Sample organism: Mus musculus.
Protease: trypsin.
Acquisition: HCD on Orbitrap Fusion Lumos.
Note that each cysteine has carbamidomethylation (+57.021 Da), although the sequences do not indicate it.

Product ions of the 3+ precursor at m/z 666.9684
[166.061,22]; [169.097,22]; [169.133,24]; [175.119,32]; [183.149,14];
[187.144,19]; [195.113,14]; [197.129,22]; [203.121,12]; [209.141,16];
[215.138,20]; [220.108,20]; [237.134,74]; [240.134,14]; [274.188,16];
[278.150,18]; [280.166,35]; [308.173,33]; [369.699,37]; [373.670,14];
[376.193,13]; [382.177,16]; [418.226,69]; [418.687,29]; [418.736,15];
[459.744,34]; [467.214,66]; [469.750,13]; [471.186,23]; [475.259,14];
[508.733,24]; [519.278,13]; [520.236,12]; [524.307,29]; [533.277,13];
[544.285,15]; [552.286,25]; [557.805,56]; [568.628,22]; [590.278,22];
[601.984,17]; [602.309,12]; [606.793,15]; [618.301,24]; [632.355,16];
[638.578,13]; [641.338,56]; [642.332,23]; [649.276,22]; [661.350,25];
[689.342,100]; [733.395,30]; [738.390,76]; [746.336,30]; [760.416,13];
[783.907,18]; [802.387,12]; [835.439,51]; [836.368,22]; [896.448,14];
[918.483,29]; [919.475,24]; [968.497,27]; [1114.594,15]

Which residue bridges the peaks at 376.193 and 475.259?
With a residue mass of 99.068, valine (V) matches the gap of 99.066.

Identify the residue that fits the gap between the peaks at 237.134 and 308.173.
The spacing of 71.039 matches alanine (A), whose residue mass is 71.037.

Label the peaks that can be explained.
689.342	b6
738.390	y8-H3PO4
237.134	b2
418.226	y9-H3PO4 2+
467.214	y9 2+
641.338	y7-H3PO4
835.439	y9-H3PO4
369.699	y8-H3PO4 2+
308.173	b3
175.119	y1
418.687	y8 2+
968.497	b9-H3PO4
661.350	a6
508.733	y10-H3PO4 2+
618.301	b5
169.133	internal-PV-CO
169.097	internal-AP
197.129	internal-PV
836.368	y8
382.177	internal-AYF
209.141	a2
544.285	y6-H3PO4
606.793	y12-H3PO4 2+
195.113	internal-PP
475.259	y5
376.193	y4
533.277	b10-H3PO4 2+

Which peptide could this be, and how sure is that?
{"VHAYFAPVT[Phospho]PPPS[Phospho]VGGSR": "99%"}

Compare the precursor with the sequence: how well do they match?
The m/z should be 666.9673 in theory, so the error is +1.6 ppm.